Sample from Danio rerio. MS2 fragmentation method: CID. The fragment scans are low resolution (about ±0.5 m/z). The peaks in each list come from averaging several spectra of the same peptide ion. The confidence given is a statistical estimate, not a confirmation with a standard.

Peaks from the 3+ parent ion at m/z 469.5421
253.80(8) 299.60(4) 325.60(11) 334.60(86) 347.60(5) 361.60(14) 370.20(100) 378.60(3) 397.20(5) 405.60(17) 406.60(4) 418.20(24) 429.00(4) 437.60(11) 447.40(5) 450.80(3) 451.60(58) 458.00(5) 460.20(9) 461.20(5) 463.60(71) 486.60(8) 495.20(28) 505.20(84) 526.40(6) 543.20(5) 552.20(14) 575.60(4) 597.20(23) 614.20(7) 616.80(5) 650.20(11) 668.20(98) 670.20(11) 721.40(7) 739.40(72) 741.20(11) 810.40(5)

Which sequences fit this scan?
HIDC(cam)AAAYSNER, probability 99%

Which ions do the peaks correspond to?
y3: 418.20
y4: 505.20
y7: 810.40
y7 2+: 405.60
b4: 526.40
b5: 597.20
b6 2+: 334.60
b8 2+: 451.60
b9 2+: 495.20
b10 2+: 552.20
b11 2+: 616.80
y6 2+ or b7 2+: 370.20
y5-H2O or b6-H2O: 650.20
y5 or b6: 668.20
y6 or b7: 739.40
precursor-H2O 3+: 463.60

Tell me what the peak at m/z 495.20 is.
m/z 495.20 is due to b9 2+, that is, the first 9 residues (HIDCAAAYS), charge 2+.

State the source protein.
Aldo-keto reductase family 1 member A1-A (akr1a1a, Q6AZW2), residues 42 to 53.

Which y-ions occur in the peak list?
y3, y4 and y7.